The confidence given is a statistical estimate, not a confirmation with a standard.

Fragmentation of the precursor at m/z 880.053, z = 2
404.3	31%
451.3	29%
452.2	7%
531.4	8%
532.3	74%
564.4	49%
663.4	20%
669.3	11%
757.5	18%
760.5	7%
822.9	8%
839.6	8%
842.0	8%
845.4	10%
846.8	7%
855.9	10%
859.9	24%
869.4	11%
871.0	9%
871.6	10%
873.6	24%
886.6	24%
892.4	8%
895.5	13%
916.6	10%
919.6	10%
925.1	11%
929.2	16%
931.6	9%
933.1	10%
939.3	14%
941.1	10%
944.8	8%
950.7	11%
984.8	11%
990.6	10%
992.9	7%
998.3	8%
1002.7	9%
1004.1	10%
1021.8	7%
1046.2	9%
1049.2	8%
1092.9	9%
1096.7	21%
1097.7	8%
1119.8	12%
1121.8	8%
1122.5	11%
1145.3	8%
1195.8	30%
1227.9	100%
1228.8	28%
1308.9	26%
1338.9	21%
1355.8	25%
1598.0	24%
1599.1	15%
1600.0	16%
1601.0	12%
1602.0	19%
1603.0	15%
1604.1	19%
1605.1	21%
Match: (tmtpro)-VQPQEPLVLK(tmtpro) (confidence 99%)
Mods: a TMTpro tag on the N-terminus and a TMTpro tag on K10; Chemical formula: C69[13C]14H141N15[15N]4O21; Theoretical neutral mass: 1758.0901 Da; Matched intensity: 51%; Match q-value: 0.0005; Neutral mass: 1758.091 Da; Order not fixed by the main ion series: P3-Q4, P6-L7
Assignments: 451.3 (y1+); 564.4 (y2+); 663.4 (y3+); 873.6 (y5+); 1002.7 (y6+); 1227.9 (y8+); 1355.8 (y9+); 404.3 (b1+); 532.3 (b2+); 757.5 (b4+); 886.6 (b5+); 1096.7 (b7+); 1195.8 (b8+); 1308.9 (b9+); 869.4 (b5-NH3+); 871.0 (precursor-H2O++); 452.2 (y1+ isotope); 1097.7 (b7+ isotope); 1228.8 (y8+ isotope)

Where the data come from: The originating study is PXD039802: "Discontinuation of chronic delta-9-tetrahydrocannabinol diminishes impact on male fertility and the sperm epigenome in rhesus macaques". This one is from Macaca mulatta. Experimental condition: run type: fraction series; material: seminal fluid; mixed conditions: pre-THC, moderate THC, heavy THC and post-discontinuation samples plus pooled reference. Digestion of the proteins employed trypsin. The spectra were recorded on Orbitrap Fusion. MS2 resolution: low (0.5 m/z tolerance).